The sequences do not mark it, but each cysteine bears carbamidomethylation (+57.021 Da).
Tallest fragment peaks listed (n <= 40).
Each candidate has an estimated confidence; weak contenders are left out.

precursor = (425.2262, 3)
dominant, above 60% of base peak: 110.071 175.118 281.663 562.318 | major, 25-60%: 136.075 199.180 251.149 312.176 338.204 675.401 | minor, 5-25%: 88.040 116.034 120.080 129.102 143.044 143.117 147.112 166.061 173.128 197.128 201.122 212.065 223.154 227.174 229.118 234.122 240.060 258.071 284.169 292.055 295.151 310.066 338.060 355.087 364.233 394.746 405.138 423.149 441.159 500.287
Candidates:
#1 [Formyl]-DNDLILHLHR (confidence 0.80)
Labelled peaks:
175.118	y1
312.176	y2
562.318	y4
281.663	y4^2+
675.401	y5
338.204	y5^2+
394.746	y6^2+
258.071	b2
295.151	y2-NH3
500.287	y8-NH3^2+
240.060	b2-H2O
355.087	b3-H2O
116.034	a1
199.180	int(LI-CO)
201.122	int(DL-CO)
223.154	int(LH-CO)
227.174	int(LI)
229.118	int(DL)
251.149	int(LH)
364.233	int(ILH)
88.040	imm(D)
110.071	imm(H)

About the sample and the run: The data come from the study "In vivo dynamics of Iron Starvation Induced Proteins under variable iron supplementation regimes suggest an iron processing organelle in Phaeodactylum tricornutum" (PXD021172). The sample was prepared from Phaeodactylum tricornutum. Sample details: material: cells. Cleaved with trypsin. Mass spectrometer: Q Exactive Plus.